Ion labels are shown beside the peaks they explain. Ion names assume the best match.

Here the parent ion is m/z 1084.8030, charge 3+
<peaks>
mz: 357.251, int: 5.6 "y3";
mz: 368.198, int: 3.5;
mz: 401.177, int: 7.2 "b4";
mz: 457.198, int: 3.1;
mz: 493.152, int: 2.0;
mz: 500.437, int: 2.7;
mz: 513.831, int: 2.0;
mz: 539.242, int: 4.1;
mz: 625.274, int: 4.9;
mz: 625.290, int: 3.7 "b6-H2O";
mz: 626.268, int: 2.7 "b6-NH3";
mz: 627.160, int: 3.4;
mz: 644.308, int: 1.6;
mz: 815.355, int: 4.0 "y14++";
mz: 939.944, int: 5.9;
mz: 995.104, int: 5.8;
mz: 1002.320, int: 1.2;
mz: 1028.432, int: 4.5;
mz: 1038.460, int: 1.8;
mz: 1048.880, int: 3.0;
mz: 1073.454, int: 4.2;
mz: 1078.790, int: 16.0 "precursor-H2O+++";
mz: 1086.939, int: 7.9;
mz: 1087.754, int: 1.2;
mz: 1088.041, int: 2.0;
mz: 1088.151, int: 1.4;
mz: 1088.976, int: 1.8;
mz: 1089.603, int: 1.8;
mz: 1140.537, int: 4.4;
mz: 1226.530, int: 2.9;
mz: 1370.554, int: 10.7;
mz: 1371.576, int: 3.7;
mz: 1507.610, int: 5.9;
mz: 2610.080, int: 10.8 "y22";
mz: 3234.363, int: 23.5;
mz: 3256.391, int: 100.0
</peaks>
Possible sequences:
1. NGTQLEC[+57.0215]TNC[+57.0215]TAC[+57.0215]IDEC[+57.0215]DHIMESVGLPK (60%)
2. other (40%)

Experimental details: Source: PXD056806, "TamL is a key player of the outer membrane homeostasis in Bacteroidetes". The sample is from Flavobacterium johnsoniae. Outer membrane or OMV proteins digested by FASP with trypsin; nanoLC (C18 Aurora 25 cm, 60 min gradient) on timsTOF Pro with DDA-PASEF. Conditions of this sample: medium: CYE medium. enzyme=trypsin. The mass spectrometer used for acquisition was timsTOF Pro.